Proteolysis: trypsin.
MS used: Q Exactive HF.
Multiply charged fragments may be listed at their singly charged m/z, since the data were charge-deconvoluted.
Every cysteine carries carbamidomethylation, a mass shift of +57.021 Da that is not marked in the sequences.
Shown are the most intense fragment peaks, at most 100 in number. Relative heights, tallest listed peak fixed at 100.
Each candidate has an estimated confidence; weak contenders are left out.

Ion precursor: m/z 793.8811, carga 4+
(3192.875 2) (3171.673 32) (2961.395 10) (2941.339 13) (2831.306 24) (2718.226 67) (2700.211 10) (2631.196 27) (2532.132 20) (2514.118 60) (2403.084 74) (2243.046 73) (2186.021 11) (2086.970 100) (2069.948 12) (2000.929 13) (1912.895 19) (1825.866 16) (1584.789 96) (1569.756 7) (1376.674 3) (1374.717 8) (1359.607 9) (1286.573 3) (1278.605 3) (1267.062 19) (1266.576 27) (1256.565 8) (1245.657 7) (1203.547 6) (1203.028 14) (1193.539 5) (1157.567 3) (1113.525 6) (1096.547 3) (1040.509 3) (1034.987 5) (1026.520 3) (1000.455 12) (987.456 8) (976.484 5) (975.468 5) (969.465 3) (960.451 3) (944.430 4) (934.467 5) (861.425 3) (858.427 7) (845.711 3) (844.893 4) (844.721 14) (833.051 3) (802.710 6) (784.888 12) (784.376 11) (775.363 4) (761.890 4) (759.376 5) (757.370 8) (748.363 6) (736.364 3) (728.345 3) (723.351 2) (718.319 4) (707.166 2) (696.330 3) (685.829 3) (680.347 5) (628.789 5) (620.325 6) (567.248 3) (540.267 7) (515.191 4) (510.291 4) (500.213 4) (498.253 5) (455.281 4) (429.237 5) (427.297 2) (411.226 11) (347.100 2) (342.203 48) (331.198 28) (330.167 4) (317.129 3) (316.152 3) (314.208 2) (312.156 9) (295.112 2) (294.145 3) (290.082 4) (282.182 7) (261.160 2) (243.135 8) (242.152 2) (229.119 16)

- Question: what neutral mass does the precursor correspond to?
  By the relation M = (m/z − 1.00728) × 4, M is 3171.495 Da.

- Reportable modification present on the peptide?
  No reportable modification.

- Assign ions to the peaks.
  {"229.119": "internal-VE", "243.135": "internal-EL", "261.160": "internal-FI", "290.082": "internal-EC", "312.156": "internal-ELS-H2O", "314.208": "a3", "316.152": "internal-SVE", "317.129": "internal-CGV", "330.167": "internal-ELS", "342.203": "b3", "347.100": "internal-ECG", "429.237": "internal-VELS", "455.281": "b4", "498.253": "y9++", "540.267": "y10-NH3++", "620.325": "y6", "628.789": "y11++", "696.330": "y19+++", "748.363": "y21+++", "757.370": "y7", "784.376": "b15-H2O++", "844.721": "y23+++", "844.893": "y15++", "858.427": "y8", "944.430": "y26+++", "969.465": "b9-H2O", "987.456": "y27+++", "1000.455": "y18++", "1034.987": "y19-H2O++", "1096.547": "y10", "1113.525": "y21-NH3++", "1193.539": "y22-NH3++", "1256.565": "y11", "1266.576": "y23++", "1359.607": "y25++", "1569.756": "y14-H2O", "1825.866": "y16", "1912.895": "y17", "2069.948": "y19-NH3", "2086.970": "y19", "2186.021": "y20", "2243.046": "y21", "2403.084": "y22", "2514.118": "y23-H2O", "2532.132": "y23", "2631.196": "y24", "2700.211": "y25-H2O", "2718.226": "y25", "2831.306": "y26"}

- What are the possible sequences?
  {"IVELSVECGVSSSHTAFICTHTHSGETVK": 0.99}

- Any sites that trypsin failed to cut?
  The peptide contains none.

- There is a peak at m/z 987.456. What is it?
  Ion: y27+++. m/z: 987.456. Corresponds to the last 27 residues (ELSVECGVSSSHTAFICTHTHSGETVK), charge 3+.

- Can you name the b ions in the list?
  b3 and b4.